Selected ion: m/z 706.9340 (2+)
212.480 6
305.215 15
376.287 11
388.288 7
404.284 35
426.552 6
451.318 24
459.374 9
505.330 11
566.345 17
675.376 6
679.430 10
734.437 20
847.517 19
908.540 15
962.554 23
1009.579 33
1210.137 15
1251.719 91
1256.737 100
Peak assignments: y(1) = 451.318, y(2) = 566.345, y(3) = 679.430, y(5) = 908.540, y(6) = 1009.579, b(1) = 404.284, b(2) = 505.330, b(4) = 734.437, b(5) = 847.517, b(6) = 962.554, a(1) = 376.287, tag ion = 305.215
Peptide candidates:
1. (+304.21)-VTTQIDK(+304.21) (near certain)
Modified residues: a TMTpro tag on the N-terminus and a TMTpro tag on K7
Monoisotopic mass: 1411.8532 Da
Precursor error: +0.2 ppm
Matched intensity: 49%
Protein: STE20-like serine/threonine-protein kinase (SLK, Q9H2G2)
Taxon: Homo sapiens
Order not fixed by the main ion series: T3-Q4

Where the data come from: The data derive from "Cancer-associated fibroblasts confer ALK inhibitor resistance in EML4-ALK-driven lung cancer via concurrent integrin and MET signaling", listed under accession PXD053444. Species sampled: Homo sapiens. Sample details: run type: fraction series; extract: whole proteome (no phospho-enrichment); tmt channels: vehicle (DMSO) or ALK inhibitor (AL1), monoculture or coculture with fibroblasts, 4 replicates each; fraction: 16. Protease: trypsin. MS/MS acquired on Q Exactive.